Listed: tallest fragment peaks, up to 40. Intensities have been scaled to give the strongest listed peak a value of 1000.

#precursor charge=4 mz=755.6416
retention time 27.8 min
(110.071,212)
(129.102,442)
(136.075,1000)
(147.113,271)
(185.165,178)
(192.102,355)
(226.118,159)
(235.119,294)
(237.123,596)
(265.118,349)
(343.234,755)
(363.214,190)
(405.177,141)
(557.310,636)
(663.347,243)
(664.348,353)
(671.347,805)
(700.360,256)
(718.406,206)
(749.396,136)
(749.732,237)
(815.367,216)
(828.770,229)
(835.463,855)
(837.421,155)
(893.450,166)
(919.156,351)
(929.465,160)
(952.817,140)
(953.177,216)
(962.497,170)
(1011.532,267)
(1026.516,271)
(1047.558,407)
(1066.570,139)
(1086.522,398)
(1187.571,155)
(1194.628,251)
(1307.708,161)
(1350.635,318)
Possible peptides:
1. YTGTIASGHYAIDPHKIFPIHNGADPVK [90%]
PTMs: none | Chemical formula: C139H207N37O39 | Precursor error: +0.7 ppm | Share of listed intensity explained: 66% | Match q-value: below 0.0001 | From protein: starch synthase (Amuc_1869, B2UN72) | Residues whose order the peaks leave open: Y1-T2, G3-I5, A6-H9, Y10-D13, P14-H15, P19-I20, N22-D25, P26-V27
Peaks accounted for:
(110.071,212) "immonium H"
(129.102,442) "y(1)-H2O"
(136.075,1000) "immonium Y"
(147.113,271) "y(1)"
(185.165,178) "none"
(192.102,355) "none"
(226.118,159) "none"
(235.119,294) "internal PH"
(237.123,596) "a(2)"
(265.118,349) "b(2)"
(343.234,755) "y(3)"
(363.214,190) "internal PHK"
(405.177,141) "b(4)-H2O"
(557.310,636) "y(15)+++"
(663.347,243) "none"
(664.348,353) "none"
(671.347,805) "none"
(700.360,256) "y(7)"
(718.406,206) "y(13)++"
(749.396,136) "none"
(749.732,237) "none"
(815.367,216) "none"
(828.770,229) "y(23)+++"
(835.463,855) "y(15)++"
(837.421,155) "y(8)"
(893.450,166) "none"
(919.156,351) "y(26)+++"
(929.465,160) "none"
(952.817,140) "none"
(953.177,216) "none"
(962.497,170) "none"
(1011.532,267) "none"
(1026.516,271) "b(19)-H2O++"
(1047.558,407) "y(10)"
(1066.570,139) "y(19)++"
(1086.522,398) "none"
(1187.571,155) "none"
(1194.628,251) "y(11)"
(1307.708,161) "y(12)"
(1350.635,318) "b(13)"

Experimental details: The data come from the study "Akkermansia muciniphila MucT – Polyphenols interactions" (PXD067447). Species: Akkermansia muciniphila ATCC BAA-835. Conditions of this sample: strain: MucT (ATCC BAA-835); material: cells; medium: basal medium; treatment: vehicle control; time: 21 h. The peptides come from proteins digested with trypsin. Acquisition details: instrument Orbitrap Exploris 480, fragmentation HCD.